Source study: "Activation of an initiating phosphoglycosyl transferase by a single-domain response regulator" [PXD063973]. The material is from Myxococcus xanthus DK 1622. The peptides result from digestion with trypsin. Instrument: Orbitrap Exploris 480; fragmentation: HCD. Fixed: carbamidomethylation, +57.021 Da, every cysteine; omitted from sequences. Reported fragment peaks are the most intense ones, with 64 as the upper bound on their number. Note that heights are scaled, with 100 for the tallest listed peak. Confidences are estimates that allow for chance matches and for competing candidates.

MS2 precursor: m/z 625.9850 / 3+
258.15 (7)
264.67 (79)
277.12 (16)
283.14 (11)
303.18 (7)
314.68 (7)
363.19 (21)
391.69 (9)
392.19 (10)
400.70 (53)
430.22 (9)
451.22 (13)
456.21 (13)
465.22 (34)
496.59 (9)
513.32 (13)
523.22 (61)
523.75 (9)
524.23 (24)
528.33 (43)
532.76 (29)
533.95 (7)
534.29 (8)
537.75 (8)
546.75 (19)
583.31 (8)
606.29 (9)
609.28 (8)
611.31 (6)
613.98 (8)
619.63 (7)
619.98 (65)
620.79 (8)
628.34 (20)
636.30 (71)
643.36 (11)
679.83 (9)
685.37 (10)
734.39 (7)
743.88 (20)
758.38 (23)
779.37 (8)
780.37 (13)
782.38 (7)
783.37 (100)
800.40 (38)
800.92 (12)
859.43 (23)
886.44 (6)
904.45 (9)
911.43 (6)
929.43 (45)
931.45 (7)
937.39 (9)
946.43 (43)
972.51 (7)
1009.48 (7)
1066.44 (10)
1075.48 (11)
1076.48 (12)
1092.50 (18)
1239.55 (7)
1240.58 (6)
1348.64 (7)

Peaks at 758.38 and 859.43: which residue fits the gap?
The residue matching the gap of 101.05 is threonine (T), residue mass 101.05.

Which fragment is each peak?
303.18 [y2]; 528.33 [y4]; 264.67 [y4++]; 643.36 [y5]; 758.38 [y6]; 859.43 [y7]; 430.22 [y7++]; 972.51 [y8]; 679.83 [y11++]; 743.88 [y12++]; 533.95 [y13+++]; 277.12 [b2]; 904.45 [b7]; 1348.64 [b11]; 886.44 [b7-H2O]; 619.98 [parent-H2O+++]; 456.21 [internal DDPK]; 534.29 [y13+++ M+1]

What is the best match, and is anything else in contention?
EFLKEEQLTDDPKQR
Certainty: secure